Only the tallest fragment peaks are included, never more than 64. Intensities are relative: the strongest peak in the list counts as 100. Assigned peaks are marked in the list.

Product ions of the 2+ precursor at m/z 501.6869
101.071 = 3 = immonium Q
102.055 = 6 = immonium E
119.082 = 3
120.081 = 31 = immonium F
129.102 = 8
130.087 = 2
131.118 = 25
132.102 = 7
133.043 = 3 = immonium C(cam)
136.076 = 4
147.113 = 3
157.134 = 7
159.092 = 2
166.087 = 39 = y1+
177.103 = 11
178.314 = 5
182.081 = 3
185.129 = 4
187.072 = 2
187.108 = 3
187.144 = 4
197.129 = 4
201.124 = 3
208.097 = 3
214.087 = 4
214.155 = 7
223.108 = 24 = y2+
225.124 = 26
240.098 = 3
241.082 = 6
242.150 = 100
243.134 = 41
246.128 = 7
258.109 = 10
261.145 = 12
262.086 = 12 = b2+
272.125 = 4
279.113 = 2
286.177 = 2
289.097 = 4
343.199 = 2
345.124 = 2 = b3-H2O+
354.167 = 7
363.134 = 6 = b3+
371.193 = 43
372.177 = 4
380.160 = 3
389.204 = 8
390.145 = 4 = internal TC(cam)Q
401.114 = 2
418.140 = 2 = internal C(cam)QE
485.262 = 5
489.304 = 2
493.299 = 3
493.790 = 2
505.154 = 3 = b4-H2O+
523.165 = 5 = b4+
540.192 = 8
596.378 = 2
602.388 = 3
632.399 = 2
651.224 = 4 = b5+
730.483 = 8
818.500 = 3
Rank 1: TC(cam)TC(cam)QEGF [99%]
PTMs: carbamidomethylation on C2 and carbamidomethylation on C4
Theoretical neutral mass: 1001.3583 Da
Error: +1.0 ppm
Cleavages seen: 6 of 7
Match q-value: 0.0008
Protein: Uromodulin (UMOD, P07911)
Termini: one end was not made by the enzyme

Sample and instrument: The sample under study is from Homo sapiens. Recorded for this sample: method: Orbitrap Fusion Lumos, chymotrypsin digest, EThcD. Proteins were digested with chymotrypsin. Fragmentation mode: HCD.